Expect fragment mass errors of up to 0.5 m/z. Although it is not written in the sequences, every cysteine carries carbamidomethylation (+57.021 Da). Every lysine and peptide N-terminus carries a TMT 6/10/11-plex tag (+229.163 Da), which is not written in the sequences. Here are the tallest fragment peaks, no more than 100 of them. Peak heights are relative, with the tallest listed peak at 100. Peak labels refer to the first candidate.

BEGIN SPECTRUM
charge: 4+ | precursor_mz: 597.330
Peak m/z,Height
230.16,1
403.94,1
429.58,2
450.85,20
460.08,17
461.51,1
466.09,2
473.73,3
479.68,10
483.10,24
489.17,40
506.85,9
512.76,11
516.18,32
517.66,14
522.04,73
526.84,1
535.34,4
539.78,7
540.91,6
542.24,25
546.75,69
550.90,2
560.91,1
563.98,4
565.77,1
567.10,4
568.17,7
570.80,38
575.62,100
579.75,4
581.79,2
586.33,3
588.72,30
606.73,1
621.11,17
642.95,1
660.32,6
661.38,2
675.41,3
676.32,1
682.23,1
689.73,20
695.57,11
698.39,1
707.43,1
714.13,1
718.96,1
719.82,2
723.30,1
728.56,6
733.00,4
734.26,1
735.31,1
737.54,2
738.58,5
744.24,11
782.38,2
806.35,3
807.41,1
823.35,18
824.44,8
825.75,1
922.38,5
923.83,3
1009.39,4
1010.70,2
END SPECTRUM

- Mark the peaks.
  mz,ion
460.08,b7 3+
489.17,b8 3+
522.04,b9 3+
621.11,b6 2+
660.32,y4
661.38,y4 isotope
733.00,b8 2+
782.38,b9 2+
823.35,y5
824.44,y5 isotope
922.38,y6

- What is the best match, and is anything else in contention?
  LYCGKCHSVYKVNA
Match confidence: 0.99

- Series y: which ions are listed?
  y4, y5 and y6.

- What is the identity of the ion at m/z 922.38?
  At m/z 922.38: y6, corresponding to the last 6 residues (VYKVNA), charge 1+.